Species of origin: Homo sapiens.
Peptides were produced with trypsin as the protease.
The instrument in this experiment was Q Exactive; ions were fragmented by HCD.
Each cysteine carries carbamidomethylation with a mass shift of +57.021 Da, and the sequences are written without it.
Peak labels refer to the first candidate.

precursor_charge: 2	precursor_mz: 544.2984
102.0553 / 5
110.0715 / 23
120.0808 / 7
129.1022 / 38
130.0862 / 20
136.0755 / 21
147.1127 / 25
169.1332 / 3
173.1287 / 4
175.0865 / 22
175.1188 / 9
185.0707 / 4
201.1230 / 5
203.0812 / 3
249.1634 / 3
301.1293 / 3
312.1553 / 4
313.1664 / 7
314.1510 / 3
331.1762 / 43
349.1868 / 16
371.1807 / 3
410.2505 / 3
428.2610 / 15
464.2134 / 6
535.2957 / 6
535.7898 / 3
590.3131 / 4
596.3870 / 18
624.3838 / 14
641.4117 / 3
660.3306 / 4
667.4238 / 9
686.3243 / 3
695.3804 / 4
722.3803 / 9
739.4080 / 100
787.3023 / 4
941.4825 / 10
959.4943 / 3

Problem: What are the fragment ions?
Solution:
147.11: y1
349.19: y2
464.21: y3
660.33: y5
428.26: b4
624.38: b6
739.41: b7
941.48: b8
129.10: y1-H2O
130.09: y1-NH3
331.18: y2-H2O
410.25: b4-H2O
722.38: b7-NH3
596.39: a6
535.30: precursor-H2O^2
535.79: precursor-NH3^2
312.16: PVD internal

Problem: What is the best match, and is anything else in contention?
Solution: RVATPVDW(ox)K - probable

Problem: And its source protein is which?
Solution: Peroxiredoxin-6 (PRDX6, P30041), residues 174 to 182.

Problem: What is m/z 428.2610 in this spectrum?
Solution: For m/z 428.2610, the assignment is b4: the first 4 residues (RVAT), charge 1+.

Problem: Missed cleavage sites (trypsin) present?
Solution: 1 in total, after R1.

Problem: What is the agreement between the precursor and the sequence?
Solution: Calculated m/z: 544.2984; error: 0.0 ppm.